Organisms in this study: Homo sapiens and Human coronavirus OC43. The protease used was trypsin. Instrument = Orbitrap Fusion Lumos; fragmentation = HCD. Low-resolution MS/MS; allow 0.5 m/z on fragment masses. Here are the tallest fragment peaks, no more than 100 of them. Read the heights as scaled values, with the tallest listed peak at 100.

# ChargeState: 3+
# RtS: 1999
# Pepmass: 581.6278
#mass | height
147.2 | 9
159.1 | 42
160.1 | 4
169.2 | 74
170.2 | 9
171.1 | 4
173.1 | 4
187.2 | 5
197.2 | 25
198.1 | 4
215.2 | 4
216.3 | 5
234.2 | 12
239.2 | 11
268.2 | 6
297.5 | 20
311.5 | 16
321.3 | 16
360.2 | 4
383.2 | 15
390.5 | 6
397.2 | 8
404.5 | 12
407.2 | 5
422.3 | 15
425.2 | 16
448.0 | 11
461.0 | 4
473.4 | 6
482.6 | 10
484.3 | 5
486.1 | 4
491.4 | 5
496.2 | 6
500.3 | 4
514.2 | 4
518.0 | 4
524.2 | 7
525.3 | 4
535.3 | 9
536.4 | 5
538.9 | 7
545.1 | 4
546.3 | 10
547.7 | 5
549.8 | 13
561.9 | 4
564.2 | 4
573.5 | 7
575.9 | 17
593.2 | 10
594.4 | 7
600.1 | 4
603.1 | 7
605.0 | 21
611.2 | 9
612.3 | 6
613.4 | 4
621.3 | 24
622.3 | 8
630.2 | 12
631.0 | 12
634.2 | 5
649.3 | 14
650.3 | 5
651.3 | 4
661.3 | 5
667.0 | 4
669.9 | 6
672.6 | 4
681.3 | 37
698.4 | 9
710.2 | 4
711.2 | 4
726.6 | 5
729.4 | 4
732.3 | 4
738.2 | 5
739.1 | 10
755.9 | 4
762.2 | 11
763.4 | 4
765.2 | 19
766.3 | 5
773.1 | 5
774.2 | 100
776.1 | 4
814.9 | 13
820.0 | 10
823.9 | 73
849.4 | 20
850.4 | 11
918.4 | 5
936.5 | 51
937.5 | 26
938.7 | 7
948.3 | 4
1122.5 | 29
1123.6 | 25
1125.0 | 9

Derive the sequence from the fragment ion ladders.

Precursor record: m/z 581.6278 | charge 3+ | neutral mass 1741.862 Da.

The y-ion series, read from the C-terminus, with a start of 19.018 (water plus a proton):
y1 147.2: +128.2 = K/Q
y2 234.2: +87.0 = S
y3 321.3: +87.1 = S
y4 422.3: +101.0 = T
y5 535.3: +113.0 = L/I
y6 649.3: +114.0 = N
y8 849.4: +200.1 = a gap that may be A + E, or L/I + S, or T + V (this step gives no order)
y9 936.5: +87.1 = S
y10 1122.5: +186.0 = W
What remains between the final y ion and the whole peptide (MH+)? 620.4 = a gap (residues unknown)

b series, N-terminal residue first, counted from a proton (1.007):
b2 197.2: +196.2 = a gap that may be P + V (this step gives no order)
b3 268.2: +71.0 = A
b4 383.2: +115.0 = D
b5 484.3: +101.1 = T
b6 621.3: +137.0 = H

So far the sequence reads <196.2>ADTHWS<200.1>NLTSS(K/Q), with masses in place of the unread parts. L stands for leucine or isoleucine, which have the same mass.

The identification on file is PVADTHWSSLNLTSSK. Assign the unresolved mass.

196.2: PV, 196.121 by calculation
200.1: SL, 200.116 by calculation
Its calculated mass is 1741.864 Da, and the precursor gives 1741.862.

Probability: 99%
Ions assigned:
* 774.2 = y14++
* 169.2 = a2+
* 823.9 = y15++
* 936.5 = y9+
* 159.1 = imm(W)
* 681.3 = y12++
* 1122.5 = y10+
* 937.5 = y9+ isotope
* 1123.6 = y10+ isotope
* 197.2 = b2+
* 621.3 = b6+
* 605.0 = b11++
* 849.4 = y8+
* 575.9 = precursor-H2O+++
* 425.2 = y8++
* 321.3 = y3+
* 422.3 = y4+
* 383.2 = b4+
* 649.3 = y6+
* 234.2 = y2+
* 630.2 = y11++
* 448.0 = b8++
* 850.4 = y8+ isotope
* 147.2 = y1+
* 535.3 = y5+
* 622.3 = b6+ isotope
* 268.2 = b3+
* 484.3 = b5+
* 650.3 = y6+ isotope
* 547.7 = b10++
* 661.3 = b12++
* 561.9 = y10++